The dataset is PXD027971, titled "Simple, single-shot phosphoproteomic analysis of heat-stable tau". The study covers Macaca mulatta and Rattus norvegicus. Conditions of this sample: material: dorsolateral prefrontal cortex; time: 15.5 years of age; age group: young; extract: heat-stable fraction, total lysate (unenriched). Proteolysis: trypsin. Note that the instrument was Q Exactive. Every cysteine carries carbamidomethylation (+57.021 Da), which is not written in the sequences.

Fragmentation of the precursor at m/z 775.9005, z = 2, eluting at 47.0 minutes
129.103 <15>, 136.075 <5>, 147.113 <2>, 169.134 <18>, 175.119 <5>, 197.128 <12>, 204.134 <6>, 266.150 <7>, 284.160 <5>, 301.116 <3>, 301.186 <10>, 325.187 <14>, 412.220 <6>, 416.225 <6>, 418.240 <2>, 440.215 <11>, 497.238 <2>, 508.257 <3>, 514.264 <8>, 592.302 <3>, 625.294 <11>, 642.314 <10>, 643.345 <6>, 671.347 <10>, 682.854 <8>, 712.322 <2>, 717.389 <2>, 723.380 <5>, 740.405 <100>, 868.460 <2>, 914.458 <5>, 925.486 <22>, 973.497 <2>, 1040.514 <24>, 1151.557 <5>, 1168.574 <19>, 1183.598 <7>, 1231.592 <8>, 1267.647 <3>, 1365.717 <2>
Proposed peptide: VSPVQDGQPPQTAAR
Match confidence: very strong, 99%
Mods: none | Matched intensity: 73% | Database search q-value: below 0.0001 | Measured neutral mass: 1549.786 Da | Stretches of unproven order: V1-S2, P10-Q11, T12-A14
Ions assigned: int(PV-CO) = 169.134, y1 = 175.119, int(PV) = 197.128, b3-H2O = 266.150, b3 = 284.160, int(QDG) = 301.116, int(PVQ) = 325.187, int(SPVQ) = 412.220, y4 = 418.240, int(PVQD) = 440.215, int(PVQDG) = 497.238, int(PVQDGQ) = 625.294, y6 = 643.345, y13++ = 682.854, y7-NH3 = 723.380, y7 = 740.405, y8 = 868.460, y9 = 925.486, y10 = 1040.514, y11-NH3 = 1151.557, y11 = 1168.574, y12 = 1267.647